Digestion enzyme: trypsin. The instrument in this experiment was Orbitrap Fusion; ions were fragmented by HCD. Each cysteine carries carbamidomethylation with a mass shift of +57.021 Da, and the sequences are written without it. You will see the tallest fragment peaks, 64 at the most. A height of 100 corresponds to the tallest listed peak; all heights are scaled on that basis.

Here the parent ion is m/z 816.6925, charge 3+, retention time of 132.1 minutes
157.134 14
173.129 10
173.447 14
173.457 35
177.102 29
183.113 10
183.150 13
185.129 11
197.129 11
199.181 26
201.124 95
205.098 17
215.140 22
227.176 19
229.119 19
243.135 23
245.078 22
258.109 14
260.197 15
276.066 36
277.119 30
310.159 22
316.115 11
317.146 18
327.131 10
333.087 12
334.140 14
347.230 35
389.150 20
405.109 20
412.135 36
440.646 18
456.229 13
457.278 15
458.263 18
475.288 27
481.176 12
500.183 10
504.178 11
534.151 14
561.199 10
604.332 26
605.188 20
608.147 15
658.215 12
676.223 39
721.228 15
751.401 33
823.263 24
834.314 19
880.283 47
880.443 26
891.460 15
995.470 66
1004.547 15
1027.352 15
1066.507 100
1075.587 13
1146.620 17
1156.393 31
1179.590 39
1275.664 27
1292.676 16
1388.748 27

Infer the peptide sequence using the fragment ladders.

The precursor ion (m/z 816.6925, charge 3+) has a neutral mass of 2447.056 Da.

y ions read from the C-terminal end; the starting point is water plus a proton (19.018):
y2 260.197: +241.179 = a gap (could be K + L/I, in either order)
y3 347.230: +87.033 = S
y4 475.288: +128.058 = Q
y5 604.332: +129.044 = E
y6 751.401: +147.069 = F
y7 880.443: +129.042 = E
y8 995.470: +115.027 = D
y9 1066.507: +71.037 = A
y10 1179.590: +113.083 = L/I
y11 1292.676: +113.086 = L/I
Mass difference, last y ion to MH+: 1155.39 = unidentified residues

b series, N-terminal end first, starting from the mass of a proton (1.007):
b2 276.066: +275.059 = a gap (could be C(+57.02) + D, in either order)
b3 405.109: +129.043 = E
b4 534.151: +129.042 = E
b5 605.188: +71.037 = A
b6 676.223: +71.035 = A
b7 823.263: +147.040 = M(+15.99)
b8 880.283: +57.020 = G
b9 1027.352: +147.069 = F
b10 1156.393: +129.041 = E

Together the steps give <gap 275.059>EEAAM[Oxidation]GFELLADEFEQS<gap 241.179>, with each open stretch written as its mass. Each L may be isoleucine.

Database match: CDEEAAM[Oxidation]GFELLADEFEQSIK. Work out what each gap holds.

275.059 Da is C[Carbamidomethyl]D, whose residues add up to 275.058.
241.179 Da is IK, whose residues add up to 241.179.
The whole peptide comes to 2447.051 Da, against 2447.056 measured.

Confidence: almost certain
Peaks accounted for: [(260.197, "y2 +IK"), (347.230, "y3 +S"), (475.288, "y4 +Q"), (604.332, "y5 +E"), (751.401, "y6 +F"), (880.443, "y7 +E"), (995.470, "y8 +D"), (1066.507, "y9 +A"), (1179.590, "y10 +L"), (1292.676, "y11 +L"), (276.066, "b2 +CD"), (405.109, "b3 +E"), (534.151, "b4 +E"), (605.188, "b5 +A"), (676.223, "b6 +A"), (823.263, "b7 +M[Oxidation]"), (880.283, "b8 +G"), (1027.352, "b9 +F"), (1156.393, "b10 +E"), (457.278, "y4-H2O"), (458.263, "y4-NH3"), (658.215, "b6-H2O"), (157.134, "internal LA-CO"), (173.129, "internal SI-CO"), (177.102, "internal GF-CO"), (183.113, "internal SI-H2O"), (185.129, "internal LA"), (199.181, "internal LL-CO"), (201.124, "internal SI"), (205.098, "internal GF"), (215.140, "internal EL-CO"), (227.176, "internal LL"), (243.135, "internal EL"), (245.078, "internal DE"), (258.109, "internal EQ"), (277.119, "internal FE"), (316.115, "internal ADE"), (334.140, "internal GFE"), (481.176, "internal M[Oxidation]GFE")]